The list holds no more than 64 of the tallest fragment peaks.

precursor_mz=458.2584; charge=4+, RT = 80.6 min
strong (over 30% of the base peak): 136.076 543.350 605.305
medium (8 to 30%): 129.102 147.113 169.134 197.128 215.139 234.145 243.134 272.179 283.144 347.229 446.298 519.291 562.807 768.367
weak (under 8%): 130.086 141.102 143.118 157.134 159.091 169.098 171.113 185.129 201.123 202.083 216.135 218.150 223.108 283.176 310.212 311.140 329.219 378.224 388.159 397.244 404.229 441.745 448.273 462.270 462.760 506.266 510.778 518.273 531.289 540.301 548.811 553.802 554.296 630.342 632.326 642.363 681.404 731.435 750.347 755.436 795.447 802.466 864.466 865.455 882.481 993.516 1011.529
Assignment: LEKDRLPANSYPVLSK
Certainty: 99%
Close rivals: n/a
Modifications: none
Precursor mass error: -0.1 ppm
Share of listed intensity explained: 69%
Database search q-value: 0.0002
From protein: Acetyl-CoA carboxylase (pod-2, H2L0M0)
Position in protein: 1262-1277
Residues whose order the peaks leave open: L1-E2, K3-R5, P7-A8
Peak assignments: y_1-18 = 129.10 | y_1-17 = 130.09 | immonium Y = 136.08 | internal PA-28 = 141.10 | y_1 = 147.11 | internal PA = 169.10 | internal PV-28 = 169.13 | internal PV = 197.13 | internal LS = 201.12 | internal NS = 202.08 | a_2 = 215.14 | y_2-18 = 216.14 | y_2 = 234.15 | b_2 = 243.13 | y_5^2+ = 272.18 | internal PVL = 310.21 | y_3-18 = 329.22 | y_3 = 347.23 | b_6^2+ = 378.22 | internal PVLS = 397.24 | y_4 = 446.30 | b_8^2+ = 462.27 | b_9-17^2+ = 510.78 | b_9^2+ = 519.29 | y_5 = 543.35 | b_10-18^2+ = 553.80 | b_10-17^2+ = 554.30 | b_10^2+ = 562.81 | b_5 = 642.36 | b_6 = 755.44

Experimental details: The sample comes from Caenorhabditis elegans. Enzymatic digestion was performed using trypsin. Spectra were recorded on Q Exactive HF using HCD fragmentation.